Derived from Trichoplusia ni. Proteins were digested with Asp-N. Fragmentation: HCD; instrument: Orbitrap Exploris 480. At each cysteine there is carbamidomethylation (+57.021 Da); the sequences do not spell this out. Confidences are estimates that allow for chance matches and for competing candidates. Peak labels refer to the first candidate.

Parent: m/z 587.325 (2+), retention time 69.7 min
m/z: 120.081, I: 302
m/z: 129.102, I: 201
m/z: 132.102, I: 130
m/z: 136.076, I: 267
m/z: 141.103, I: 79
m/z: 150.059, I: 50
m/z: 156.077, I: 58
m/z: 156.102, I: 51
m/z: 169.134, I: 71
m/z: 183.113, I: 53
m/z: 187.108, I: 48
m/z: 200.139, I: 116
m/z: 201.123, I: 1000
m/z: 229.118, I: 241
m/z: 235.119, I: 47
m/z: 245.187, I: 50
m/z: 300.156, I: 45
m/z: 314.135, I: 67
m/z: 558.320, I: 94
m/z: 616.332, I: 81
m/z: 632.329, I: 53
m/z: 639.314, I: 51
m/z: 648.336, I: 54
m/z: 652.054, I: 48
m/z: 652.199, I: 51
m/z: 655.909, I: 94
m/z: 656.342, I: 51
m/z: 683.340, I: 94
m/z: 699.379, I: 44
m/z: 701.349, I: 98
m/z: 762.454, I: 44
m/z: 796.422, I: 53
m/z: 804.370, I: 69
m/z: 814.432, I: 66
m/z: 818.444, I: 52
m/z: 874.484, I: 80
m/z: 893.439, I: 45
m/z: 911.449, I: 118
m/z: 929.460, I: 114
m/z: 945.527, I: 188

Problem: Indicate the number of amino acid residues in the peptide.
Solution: It contains 11 residues.

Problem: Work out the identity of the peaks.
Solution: 132.102 y1 | 201.123 a2 | 229.118 b2 | 245.187 y2 | 300.156 b3 | 314.135 int TPD | 558.320 y5 | 616.332 b6 | 874.484 y8 | 911.449 b9-H2O | 929.460 b9 | 945.527 y9

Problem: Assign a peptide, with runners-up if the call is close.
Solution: DIASKTPDTLL, 95%